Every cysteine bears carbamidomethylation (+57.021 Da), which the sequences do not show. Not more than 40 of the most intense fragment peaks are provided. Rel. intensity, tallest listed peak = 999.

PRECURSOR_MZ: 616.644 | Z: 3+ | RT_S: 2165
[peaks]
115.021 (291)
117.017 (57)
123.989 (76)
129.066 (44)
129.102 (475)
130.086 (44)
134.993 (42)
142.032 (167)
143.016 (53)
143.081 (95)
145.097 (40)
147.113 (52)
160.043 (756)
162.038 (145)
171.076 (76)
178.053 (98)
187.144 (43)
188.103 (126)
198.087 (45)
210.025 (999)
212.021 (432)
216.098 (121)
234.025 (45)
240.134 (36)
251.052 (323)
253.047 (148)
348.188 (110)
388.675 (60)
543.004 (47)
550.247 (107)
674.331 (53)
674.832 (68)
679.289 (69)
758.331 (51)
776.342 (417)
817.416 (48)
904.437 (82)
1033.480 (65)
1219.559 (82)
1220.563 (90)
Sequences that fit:
1. NTATIKWEKPESDGGSK (99%)
PTMs: none; Elemental formula: C79H126N22O29; Calculated mass: 1846.9061 Da; Explained intensity: 34%; Protein: Titin (Ttn, A2ASS6); Residues: 27099-27115; Species: Mus musculus; Residues the ladder does not order: N1-T2, A3-I5, S12-D13, G14-S16
Marked peaks: {"y1": 147.113, "y4": 348.188, "y6": 550.247, "y7": 679.289, "y8": 776.342, "y8^2+": 388.675, "y9": 904.437, "y10": 1033.480, "y11": 1219.559, "y12^2+": 674.331, "b2": 216.098, "y1-18": 129.102, "y1-17": 130.086, "y8-18": 758.331, "b2-18": 198.087, "a2": 188.103, "y12^2+ iso1": 674.832, "y11 iso1": 1220.563}

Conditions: The study covers Acyrthosiphon pisum and Mus musculus. Recorded for this sample: material: tissue membrane protein fraction (pooled TMT mix of six tissues); tmt channels: kidney, heart, brain, liver, brown adipose tissue, white adipose tissue (2 replicates each), tissue mixture; extract: SDC-ACE enriched de-palmitoylated peptides; method: TMTpro labelling, high pH RP fractionation, Orbitrap Exploris 480, HCD; fraction: high pH fraction 03. Proteins were cut into peptides with trypsin. Fragmentation used: HCD.